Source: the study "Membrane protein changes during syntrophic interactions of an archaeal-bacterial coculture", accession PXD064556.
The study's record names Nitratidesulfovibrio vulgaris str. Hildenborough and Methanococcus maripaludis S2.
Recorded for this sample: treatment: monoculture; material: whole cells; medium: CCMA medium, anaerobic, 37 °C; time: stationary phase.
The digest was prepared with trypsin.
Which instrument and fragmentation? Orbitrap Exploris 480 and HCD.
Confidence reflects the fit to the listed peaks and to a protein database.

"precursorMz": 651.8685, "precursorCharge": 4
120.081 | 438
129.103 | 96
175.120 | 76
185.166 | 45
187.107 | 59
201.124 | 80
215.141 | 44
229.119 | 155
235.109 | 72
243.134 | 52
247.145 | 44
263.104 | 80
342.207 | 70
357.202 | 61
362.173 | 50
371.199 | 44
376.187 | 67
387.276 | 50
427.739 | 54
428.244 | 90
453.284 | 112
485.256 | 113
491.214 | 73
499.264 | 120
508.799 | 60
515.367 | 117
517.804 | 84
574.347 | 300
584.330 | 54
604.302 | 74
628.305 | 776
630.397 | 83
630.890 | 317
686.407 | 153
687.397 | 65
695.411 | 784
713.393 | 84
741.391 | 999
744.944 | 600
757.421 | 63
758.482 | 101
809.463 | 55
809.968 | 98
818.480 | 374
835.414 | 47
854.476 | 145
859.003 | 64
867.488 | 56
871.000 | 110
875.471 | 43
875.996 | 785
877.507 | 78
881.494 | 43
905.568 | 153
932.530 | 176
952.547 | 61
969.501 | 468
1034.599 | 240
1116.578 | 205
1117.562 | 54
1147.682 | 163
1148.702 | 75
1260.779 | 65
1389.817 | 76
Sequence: NRIDELLDFVELLEFKDKIVR 0.99
Modifications: none
Formula: C119H194N30O35
Calculated mass: 2603.4323 Da
Mass error: +4.8 ppm
Protein: ABC transporter ATP binding protein family member (MMP0167, Q6M0V1)
Position in protein: 113-133
Order not fixed by the main ion series: N1-D4, I19-V20
Identified fragments:
741.391  b6
875.996  y14^2
695.411  y11^2
628.305  b5
744.944  y12^2
969.501  b8
120.081  immonium F
818.480  y13^2
630.890  y10^2
574.347  y9^2
1034.599  y8
1116.578  b9
932.530  y15^2
1147.682  y9
229.119  internal ID
686.407  y11-H2O^2
905.568  y7
854.476  b7
499.264  b4
515.367  y4
485.256  b8^2
453.284  y7^2
758.482  y6
809.968  y13-NH3^2
517.804  y8^2
713.393  a6
630.397  y5
201.124  internal ID-CO
263.104  internal DF
175.120  y1
1389.817  y11
491.214  internal DFVE
235.109  internal DF-CO
376.187  internal LDF
1260.779  y10
508.799  y8-H2O^2
867.488  y14-NH3^2
809.463  y13-H2O^2
427.739  b7^2
584.330  y14^3
243.134  internal EL
387.276  y3
362.173  internal DFV
371.199  b6^2
215.141  internal EL-CO
247.145  internal FV